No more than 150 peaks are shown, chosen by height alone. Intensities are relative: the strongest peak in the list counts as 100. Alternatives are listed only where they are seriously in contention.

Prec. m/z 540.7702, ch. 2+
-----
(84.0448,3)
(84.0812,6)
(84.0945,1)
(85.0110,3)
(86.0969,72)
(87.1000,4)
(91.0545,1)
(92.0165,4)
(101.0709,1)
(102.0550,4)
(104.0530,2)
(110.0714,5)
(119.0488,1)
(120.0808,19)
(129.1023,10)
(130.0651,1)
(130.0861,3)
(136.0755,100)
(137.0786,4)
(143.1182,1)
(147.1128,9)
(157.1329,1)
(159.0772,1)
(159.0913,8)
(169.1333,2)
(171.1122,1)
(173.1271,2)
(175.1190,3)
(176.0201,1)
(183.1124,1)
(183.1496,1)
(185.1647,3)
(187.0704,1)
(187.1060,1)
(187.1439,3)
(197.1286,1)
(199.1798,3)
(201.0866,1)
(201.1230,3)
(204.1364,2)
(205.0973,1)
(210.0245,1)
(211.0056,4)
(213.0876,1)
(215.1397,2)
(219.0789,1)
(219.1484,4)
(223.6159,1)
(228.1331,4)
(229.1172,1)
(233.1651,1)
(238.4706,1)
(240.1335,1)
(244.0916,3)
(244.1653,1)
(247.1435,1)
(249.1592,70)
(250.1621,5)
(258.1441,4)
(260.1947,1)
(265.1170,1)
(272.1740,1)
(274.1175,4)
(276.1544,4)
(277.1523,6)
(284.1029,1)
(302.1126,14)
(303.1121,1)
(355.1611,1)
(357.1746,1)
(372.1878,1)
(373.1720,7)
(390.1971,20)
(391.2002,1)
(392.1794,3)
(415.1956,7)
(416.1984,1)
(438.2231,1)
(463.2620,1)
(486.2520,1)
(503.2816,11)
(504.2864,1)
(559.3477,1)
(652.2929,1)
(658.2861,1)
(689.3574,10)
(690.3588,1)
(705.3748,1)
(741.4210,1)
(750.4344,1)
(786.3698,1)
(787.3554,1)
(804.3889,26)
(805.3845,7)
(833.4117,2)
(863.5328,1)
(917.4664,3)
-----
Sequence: YIDWINEK
Conf.: very strong
Mods: none
Formula: C51H73N11O15
Calculated mass: 1079.5288 Da
Error: -2.7 ppm
Bond coverage: 7 of 7
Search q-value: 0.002
Measured neutral mass: 1079.526 Da
Cleavage: one end was not made by the enzyme
Residues whose order the peaks leave open: none
Annotation:
- y1, 147.1128
- y2, 276.1544
- y3, 390.1971
- y4, 503.2816
- y5, 689.3574
- y6, 804.3889
- y7, 917.4664
- b2, 277.1523
- b3, 392.1794
- y1-H2O, 129.1023
- y1-NH3, 130.0861
- y2-H2O, 258.1441
- y3-H2O, 372.1878
- y3-NH3, 373.1720
- y4-NH3, 486.2520
- y6-H2O, 786.3698
- y6-NH3, 787.3554
- a2, 249.1592
- int ID-CO, 201.1230
- int IN, 228.1331
- int ID, 229.1172
- int NE, 244.0916
- int DW-CO, 274.1175
- int DW, 302.1126
- int INE, 357.1746
- int IDW, 415.1956
- imm E-H2O, 84.0448
- imm K-NH3, 84.0812
- imm L/I, 86.0969
- imm E, 102.0550
- imm Y, 136.0755
- imm W, 159.0913
- imm L/I+i, 87.1000
- imm Y+i, 137.0786
- a2+i, 250.1621
- y3+i, 391.2002
- int IDW+i, 416.1984
- y4+i, 504.2864
- y5+i, 690.3588

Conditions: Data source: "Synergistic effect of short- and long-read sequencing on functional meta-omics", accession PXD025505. The sample: organism: human gut metagenome; material: feces; clinical group: healthy; extract: protein fraction from sequential DNA/RNA/protein extraction, in-gel tryptic digest. Digested with trypsin. Data acquired on Q Exactive HF.